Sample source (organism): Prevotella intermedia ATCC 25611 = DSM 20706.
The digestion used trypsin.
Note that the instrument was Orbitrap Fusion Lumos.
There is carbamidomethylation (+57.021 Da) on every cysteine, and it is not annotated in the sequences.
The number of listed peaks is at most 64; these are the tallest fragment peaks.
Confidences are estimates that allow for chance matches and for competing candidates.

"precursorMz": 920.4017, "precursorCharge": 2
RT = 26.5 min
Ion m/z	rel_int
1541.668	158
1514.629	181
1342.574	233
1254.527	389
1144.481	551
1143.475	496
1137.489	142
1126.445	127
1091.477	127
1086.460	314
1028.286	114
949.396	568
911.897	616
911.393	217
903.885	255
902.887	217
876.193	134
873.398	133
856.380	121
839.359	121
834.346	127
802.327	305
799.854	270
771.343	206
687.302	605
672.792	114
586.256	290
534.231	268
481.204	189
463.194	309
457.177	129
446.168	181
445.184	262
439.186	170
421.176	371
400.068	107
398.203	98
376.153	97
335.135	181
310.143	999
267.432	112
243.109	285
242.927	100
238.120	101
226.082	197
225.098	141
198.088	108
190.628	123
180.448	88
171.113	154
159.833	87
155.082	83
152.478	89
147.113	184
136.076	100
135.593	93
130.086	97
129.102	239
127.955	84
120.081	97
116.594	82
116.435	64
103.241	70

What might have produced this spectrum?
QNGPTAQGHFDTFEM[+31.9898]K (90%)

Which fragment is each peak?
120.081 imm F | 129.102 y(1)-H2O+ | 130.086 y(1)-NH3+ | 147.113 y(1)+ | 155.082 internal-GP | 225.098 b(2)-H2O+ | 226.082 b(2)-NH3+ | 243.109 b(2)+ | 310.143 y(2)+ | 398.203 internal-PTAQ | 421.176 y(3)-H2O+ | 439.186 y(3)+ | 481.204 b(5)-NH3+ | 586.256 y(4)+ | 687.302 y(5)+ | 802.327 y(6)+ | 856.380 y(15)++ | 873.398 b(9)-H2O+ | 911.393 p-H2O++ | 911.897 p-NH3++ | 949.396 y(7)+ | 1086.460 y(8)+ | 1126.445 y(9)-NH3+ | 1143.475 y(9)+ | 1144.481 y(9)+ 13C | 1342.574 y(11)+

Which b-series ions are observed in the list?
b2.